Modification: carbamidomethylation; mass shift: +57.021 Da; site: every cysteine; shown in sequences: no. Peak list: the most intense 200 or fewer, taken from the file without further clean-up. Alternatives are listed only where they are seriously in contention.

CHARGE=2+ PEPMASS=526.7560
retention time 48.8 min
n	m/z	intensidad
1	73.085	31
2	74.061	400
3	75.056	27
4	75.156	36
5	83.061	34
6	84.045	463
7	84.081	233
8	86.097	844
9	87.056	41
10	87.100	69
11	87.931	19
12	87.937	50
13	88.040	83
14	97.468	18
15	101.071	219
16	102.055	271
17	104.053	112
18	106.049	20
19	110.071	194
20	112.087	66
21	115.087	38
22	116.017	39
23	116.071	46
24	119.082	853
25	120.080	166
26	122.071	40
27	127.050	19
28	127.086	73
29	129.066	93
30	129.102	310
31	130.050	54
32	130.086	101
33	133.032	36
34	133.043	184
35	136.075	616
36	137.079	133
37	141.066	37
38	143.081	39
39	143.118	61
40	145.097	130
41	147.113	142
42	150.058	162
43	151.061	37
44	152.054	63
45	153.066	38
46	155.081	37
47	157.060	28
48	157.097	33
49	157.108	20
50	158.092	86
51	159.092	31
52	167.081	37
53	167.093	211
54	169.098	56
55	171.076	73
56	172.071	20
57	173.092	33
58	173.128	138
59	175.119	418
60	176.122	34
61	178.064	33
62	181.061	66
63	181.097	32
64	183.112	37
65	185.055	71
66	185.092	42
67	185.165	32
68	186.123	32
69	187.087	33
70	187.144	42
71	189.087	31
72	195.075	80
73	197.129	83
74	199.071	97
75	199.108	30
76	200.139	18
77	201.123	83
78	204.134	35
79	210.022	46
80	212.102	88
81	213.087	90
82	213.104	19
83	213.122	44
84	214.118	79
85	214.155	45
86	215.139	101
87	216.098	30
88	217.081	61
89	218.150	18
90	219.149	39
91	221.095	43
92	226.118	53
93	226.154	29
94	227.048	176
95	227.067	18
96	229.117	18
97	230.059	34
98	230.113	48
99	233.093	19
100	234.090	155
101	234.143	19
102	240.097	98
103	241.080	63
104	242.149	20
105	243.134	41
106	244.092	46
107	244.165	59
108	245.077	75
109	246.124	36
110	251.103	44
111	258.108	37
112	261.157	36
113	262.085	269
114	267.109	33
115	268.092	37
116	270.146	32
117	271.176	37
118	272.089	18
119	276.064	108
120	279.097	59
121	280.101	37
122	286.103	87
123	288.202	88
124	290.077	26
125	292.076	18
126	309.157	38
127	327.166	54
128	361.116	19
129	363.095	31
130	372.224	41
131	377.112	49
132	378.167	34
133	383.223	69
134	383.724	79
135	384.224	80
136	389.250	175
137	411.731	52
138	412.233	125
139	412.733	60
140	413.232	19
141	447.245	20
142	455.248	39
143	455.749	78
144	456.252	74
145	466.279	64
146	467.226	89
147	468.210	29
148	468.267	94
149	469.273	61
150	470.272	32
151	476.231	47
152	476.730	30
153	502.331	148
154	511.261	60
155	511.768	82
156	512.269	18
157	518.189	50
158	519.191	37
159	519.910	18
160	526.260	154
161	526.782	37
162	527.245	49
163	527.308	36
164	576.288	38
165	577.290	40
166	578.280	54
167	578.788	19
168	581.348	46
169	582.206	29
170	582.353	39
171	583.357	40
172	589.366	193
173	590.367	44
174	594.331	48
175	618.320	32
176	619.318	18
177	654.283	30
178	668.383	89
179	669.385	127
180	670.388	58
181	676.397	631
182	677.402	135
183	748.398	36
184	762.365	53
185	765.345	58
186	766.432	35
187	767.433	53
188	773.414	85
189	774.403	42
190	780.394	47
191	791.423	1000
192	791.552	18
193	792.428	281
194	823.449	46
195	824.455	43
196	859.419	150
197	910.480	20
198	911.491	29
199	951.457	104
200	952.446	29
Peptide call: TCN[+0.9840]SSLTLR
Est. probability: 99%
Mass error: +0.6 ppm; Intensity explained: 33%; Bonds covered: 8 of 8; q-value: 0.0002; Organism: Mus musculus; Residues the ladder does not order: none
Fragment matches:
mz,ion
74.061,a1
86.097,immonium L/I
87.100,immonium L/I iso1
112.087,immonium R-17
133.043,immonium C(cam)
157.108,y1-18
158.092,y1-17
175.119,y1
176.122,y1 iso1
234.090,a2
262.085,b2
271.176,y2-17
288.202,y2
363.095,int. CN[+0.9840]S
372.224,y3-17
377.112,b3
389.250,y3
467.226,y8-18^2+
476.231,y8^2+
476.730,y8^2+ iso1
502.331,y4
589.366,y5
590.367,y5 iso1
676.397,y6
677.402,y6 iso1
773.414,y7-18
774.403,y7-17
791.423,y7
792.428,y7 iso1
951.457,y8

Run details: The sample material stems from Mus musculus. Sample conditions: genotype: wild type. The proteins underwent trypsin digestion. Instrument and fragmentation method: Q Exactive Plus, HCD.